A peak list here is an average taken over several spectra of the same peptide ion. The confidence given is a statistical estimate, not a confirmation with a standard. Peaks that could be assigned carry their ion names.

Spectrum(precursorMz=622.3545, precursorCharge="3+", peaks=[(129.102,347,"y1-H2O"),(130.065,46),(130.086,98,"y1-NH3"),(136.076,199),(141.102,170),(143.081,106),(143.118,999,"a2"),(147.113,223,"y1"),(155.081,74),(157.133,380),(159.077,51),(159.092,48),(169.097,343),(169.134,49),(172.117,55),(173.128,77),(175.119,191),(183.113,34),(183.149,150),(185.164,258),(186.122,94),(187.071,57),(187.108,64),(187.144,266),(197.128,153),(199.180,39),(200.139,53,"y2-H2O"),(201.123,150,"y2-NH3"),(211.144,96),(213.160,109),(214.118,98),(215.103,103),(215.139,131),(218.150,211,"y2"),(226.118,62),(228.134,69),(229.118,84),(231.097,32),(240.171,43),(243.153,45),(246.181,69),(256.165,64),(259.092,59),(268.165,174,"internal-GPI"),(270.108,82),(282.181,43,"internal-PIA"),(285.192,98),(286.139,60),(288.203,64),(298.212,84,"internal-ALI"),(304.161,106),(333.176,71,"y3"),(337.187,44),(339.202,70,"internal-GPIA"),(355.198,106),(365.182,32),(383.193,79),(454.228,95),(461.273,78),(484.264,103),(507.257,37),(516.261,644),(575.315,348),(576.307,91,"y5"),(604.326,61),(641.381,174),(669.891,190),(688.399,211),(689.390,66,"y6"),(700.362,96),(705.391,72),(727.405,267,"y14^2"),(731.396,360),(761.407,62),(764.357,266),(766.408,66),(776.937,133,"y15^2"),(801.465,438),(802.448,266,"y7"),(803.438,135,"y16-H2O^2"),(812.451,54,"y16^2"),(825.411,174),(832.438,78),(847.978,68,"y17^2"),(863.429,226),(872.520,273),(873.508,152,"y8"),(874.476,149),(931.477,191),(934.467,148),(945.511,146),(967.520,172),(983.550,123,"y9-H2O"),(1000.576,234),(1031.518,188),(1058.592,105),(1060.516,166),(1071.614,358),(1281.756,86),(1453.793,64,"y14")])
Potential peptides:
1) AVAAVNGPIAQALIGK(cm)DAK: 99%
Mods: carboxymethylation on K16
Formula: C82H141N23O26
Monoisotopic mass: 1864.0418 Da
Matched intensity: 27%
Cleavages seen: 11 of 18
Protein: Enolase (eno, P0A6P9)

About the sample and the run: In terms of species, the sample is from Escherichia coli. The peptide ions were fragmented by HCD.